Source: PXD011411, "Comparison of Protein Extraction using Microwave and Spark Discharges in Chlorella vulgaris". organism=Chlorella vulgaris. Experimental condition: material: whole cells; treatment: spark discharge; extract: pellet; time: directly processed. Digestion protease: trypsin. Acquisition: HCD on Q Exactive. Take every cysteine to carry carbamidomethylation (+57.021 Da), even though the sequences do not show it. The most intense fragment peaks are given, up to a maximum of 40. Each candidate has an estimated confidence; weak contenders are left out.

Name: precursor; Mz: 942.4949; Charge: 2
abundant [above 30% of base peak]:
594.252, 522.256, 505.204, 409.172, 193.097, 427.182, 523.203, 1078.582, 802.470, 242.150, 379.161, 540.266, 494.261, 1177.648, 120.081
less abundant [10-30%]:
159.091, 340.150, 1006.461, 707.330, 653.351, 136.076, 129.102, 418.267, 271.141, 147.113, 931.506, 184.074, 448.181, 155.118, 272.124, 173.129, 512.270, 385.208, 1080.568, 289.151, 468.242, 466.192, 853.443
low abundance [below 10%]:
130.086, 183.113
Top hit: LGADSGALVFEPSSLTVAK and a sodium ion in place of a proton (+21.982 Da), position not fixed by the fragments (fairly high)
Protein match: Plastocyanin (D9Q98_004717, A0A9D4YXS7)
Location: 55-73
Species: Chlorella vulgaris
Measured neutral mass: 1882.975 Da
Marked peaks: 147.113 (y1); 418.267 (y4); 802.470 (y8); 931.506 (y9); 1078.582 (y10); 1177.648 (y11); 242.150 (b3); 379.161 (b4); 466.192 (b5); 594.252 (b7); 707.330 (b8); 129.102 (y1-H2O); 130.086 (y1-NH3); 448.181 (b5-H2O); 505.204 (b6-H2O); 272.124 (int PSS); 385.208 (int PSSL); 120.081 (immonium F)